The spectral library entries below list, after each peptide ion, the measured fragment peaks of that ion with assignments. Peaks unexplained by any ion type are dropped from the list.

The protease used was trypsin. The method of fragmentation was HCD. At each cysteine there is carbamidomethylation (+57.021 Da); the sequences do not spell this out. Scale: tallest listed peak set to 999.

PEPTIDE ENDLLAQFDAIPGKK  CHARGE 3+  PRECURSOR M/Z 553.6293
120.0807	327 <imm(F)>
129.1020	177 <y1-H2O>
130.0867	52 <y1-NH3>
147.1130	68 <y1>
157.1346	68 <internal LA-CO>
185.1298	63 <internal LA>
200.1020	176 <internal AQ>
201.1239	75 <internal DL-CO>
215.1447	74 <y4²⁺>
226.0821	147 <b2-H2O>
229.1189	68 <internal DL>
263.1040	59 <internal FD>
275.2069	52 <y2>
283.1759	272 <internal PGK>
332.2294	54 <y3>
341.1086	266 <b3-H2O>
342.2020	58 <internal DLL>
359.1191	83 <b3>
391.1621	82 <internal QFD>
429.2817	999 <y4>
454.1925	80 <b4-H2O>
472.2045	67 <b4>
493.2770	96 <y9-H2O²⁺>
493.7689	106 <y9-NH3²⁺>
542.3640	82 <y5>
567.2765	65 <b5-H2O>
585.2909	66 <b5>
613.4036	108 <y6>
728.4303	199 <y7>
875.4976	373 <y8>
986.5319	56 <y9-NH3>
1074.5913	53 <y10>
Est. probability: 99%

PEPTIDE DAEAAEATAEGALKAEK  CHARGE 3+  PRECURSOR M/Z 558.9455
115.0865	119 <internal AA-CO>
129.1015	340 <y1-H2O>
130.0862	146 <y1-NH3>
143.0818	118 <internal AA>
145.0967	81 <internal AT-CO>
147.1125	296 <y1>
155.0811	86 <internal AT-H2O>
159.0763	999 <a2>
173.0918	332 <internal AT>
187.0710	740 <b2>
201.0865	511 <internal AE>
272.1234	334 <internal AEA>
298.1035	122 <b3-H2O>
316.1148	218 <b3>
347.1937	159 <y3>
475.2899	112 <y4>
509.2832	87 <y10²⁺>
544.7984	142 <y11²⁺>
644.8446	106 <y13²⁺>
716.4305	364 <y7>
845.4783	320 <y8>
916.5103	234 <y9>
1017.5557	233 <y10>
1088.5852	116 <y11>
Est. probability: 99%

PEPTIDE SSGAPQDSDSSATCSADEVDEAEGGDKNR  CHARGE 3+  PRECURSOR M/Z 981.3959
214.0816	999 <b3-H2O>
226.1190	554 <internal PQ>
232.0932	963 <b3>
275.1362	381 <a4>
289.1613	171 <y2>
303.1299	350 <b4>
341.1464	461 <internal PQD>
417.2591	322 <y3>
543.2047	316 <internal PQDSD>
646.3339	668 <y6>
775.3672	359 <y7>
846.4048	443 <y8>
926.8895	242 <y17²⁺>
975.4524	574 <y9>
1049.4360	264 <y20²⁺>
1049.9438	395 <y20²⁺ 13C>
1090.4664	815 <y10>
1150.4617	204 <y22²⁺>
1207.9879	348 <y23²⁺>
1312.0179	213 <y25-NH3²⁺>
1318.5679	357 <y12>
1320.5375	692 <y25²⁺>
1433.6174	229 <y13>
Est. probability: 99%